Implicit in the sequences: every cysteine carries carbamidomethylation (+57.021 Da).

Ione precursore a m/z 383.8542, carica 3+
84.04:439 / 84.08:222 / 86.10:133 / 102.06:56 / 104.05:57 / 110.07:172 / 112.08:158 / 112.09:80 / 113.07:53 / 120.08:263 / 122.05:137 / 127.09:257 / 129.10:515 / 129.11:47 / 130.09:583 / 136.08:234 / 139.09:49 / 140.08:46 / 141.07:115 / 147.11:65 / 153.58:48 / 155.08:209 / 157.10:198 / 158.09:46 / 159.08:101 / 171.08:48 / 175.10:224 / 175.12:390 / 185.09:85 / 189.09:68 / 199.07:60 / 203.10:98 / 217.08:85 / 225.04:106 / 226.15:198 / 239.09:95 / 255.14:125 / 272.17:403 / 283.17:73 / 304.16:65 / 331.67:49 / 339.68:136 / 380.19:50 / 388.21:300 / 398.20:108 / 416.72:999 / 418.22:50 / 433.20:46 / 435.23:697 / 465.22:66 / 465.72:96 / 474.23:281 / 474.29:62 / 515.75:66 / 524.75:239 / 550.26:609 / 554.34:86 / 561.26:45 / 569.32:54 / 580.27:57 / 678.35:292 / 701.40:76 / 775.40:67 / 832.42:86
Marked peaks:
84.08	imm K-NH3
112.09	imm R-NH3
127.09	internal-GP-CO
136.08	imm Y
155.08	internal-GP
158.09	y1-NH3
175.10	a2
175.12	y1
185.09	b2-H2O
189.09	internal-TD-CO
199.07	internal-TD-H2O
203.10	b2
217.08	internal-TD
226.15	internal-PK
255.14	y2-NH3
272.17	y2
283.17	internal-GPK
339.68	y5++
388.21	y6++
398.20	internal-DGPK
416.72	y7++
435.23	y3
465.22	y8-H2O++
465.72	y8-NH3++
474.23	y8++
515.75	y9-H2O++
524.75	y9++
550.26	y4
678.35	y5
775.40	y6
832.42	y7
Match: TTDGPKDYPR
Probability correct: 0.99
PTMs: none; Chemical formula: C49H76N14O18; Monoisotopic mass: 1148.5462 Da; Precursor error: -4.7 ppm; Share of listed intensity explained: 63%; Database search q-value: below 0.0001; Source protein: Cytochrome ubiquinol oxidase subunit I (NITMOv2_3643, A0A0K2GGF2); Protein positions: 70-79; Measured neutral mass: 1148.541 Da; Order not shown by the fragments: none

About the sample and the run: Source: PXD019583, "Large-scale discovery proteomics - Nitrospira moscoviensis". Sampled organism(s): Nitrospira moscoviensis. The sample: run type: fraction series; strain: M-1; genome: NZ_CP011801.1; material: cells; medium: NOB mineral salts medium with nitrite; setting: membrane bioreactor, steady state; extract: soluble protein fraction, high pH reversed-phase fractionated; fraction: high pH fraction 8. Protease used: trypsin. Run on Q Exactive.